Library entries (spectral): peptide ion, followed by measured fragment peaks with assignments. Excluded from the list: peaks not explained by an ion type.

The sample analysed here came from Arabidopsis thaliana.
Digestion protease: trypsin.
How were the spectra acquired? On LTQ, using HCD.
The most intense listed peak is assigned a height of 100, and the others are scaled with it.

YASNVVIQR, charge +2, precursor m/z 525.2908
101.0712  3 Q immonium
112.0868  3 R-NH3 immonium
136.0752  100 Y immonium
141.0652  3 AS-H2O internal
158.0914  6 y1-NH3
159.0755  4 AS internal
175.1182  41 y1
185.1636  3 VI-CO internal
199.1425  3 VV internal
202.0815  12 SN internal
207.1121  68 a2
213.1581  2 VI internal
235.1066  37 b2
283.1377  3 SNV-H2O internal
286.1483  5 y2-NH3
301.1486  6 SNV internal
303.1774  10 y2
322.1381  4 b3
372.1845  3 ASNV internal
399.2315  4 y3-NH3
416.2596  28 y3
419.1507  3 b4-NH3
436.1810  3 b4
515.3282  53 y4
518.2278  2 b5-NH3
535.2490  3 b5
614.3969  19 y5
728.4407  15 y6
798.4504  4 y7-NH3
815.4702  61 y7
886.5065  17 y8
P(correct): 0.99